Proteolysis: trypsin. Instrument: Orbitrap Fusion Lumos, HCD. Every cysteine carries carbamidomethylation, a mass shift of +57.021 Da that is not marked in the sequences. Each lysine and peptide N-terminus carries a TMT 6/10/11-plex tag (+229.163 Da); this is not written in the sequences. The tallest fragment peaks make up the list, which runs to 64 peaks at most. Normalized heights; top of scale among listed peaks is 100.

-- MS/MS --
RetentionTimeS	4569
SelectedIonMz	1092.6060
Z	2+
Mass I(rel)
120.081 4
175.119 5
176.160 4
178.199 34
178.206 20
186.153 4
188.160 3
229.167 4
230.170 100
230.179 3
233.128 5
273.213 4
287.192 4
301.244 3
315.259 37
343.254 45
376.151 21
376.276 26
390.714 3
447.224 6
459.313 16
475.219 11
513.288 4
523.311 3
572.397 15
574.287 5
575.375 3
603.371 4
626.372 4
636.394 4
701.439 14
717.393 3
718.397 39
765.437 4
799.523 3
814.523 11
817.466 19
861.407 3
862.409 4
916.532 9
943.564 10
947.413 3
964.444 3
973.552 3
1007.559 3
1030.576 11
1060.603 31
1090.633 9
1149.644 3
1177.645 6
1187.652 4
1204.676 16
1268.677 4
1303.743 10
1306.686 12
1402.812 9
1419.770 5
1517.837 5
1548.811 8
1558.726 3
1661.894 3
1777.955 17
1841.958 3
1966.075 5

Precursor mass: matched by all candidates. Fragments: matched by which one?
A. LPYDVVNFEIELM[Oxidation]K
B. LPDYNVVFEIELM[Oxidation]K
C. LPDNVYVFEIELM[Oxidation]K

The answer is LPYDVVNFEIELM[Oxidation]K, option A. Series b and y, matched ions: 18 for A, 14 for B and 13 for C.

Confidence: secure, 99%
Ions assigned:
ion	m/z
immonium F	120.081
cleaved tag	230.170
a1	315.259
b1	343.254
internal PYD	376.151
y1	376.276
y2-CH4SO	459.313
internal PYDV	475.219
y2	523.311
y3-CH4SO	572.397
internal PYDVV	574.287
a3	575.375
b3	603.371
y3	636.394
y4-CH4SO	701.439
b4	718.397
y4	765.437
y5-CH4SO	814.523
b5	817.466
b6	916.532
y6-CH4SO	943.564
y6	1007.559
b7	1030.576
precursor-CH4SO++	1060.603
y7-CH4SO	1090.633
a8	1149.644
b8	1177.645
y8-CH4SO	1204.676
y8	1268.677
y9-CH4SO	1303.743
b9	1306.686
y10-CH4SO	1402.812
b10	1419.770
y11-CH4SO	1517.837
b11	1548.811
b12	1661.894
y13-CH4SO	1777.955
y13	1841.958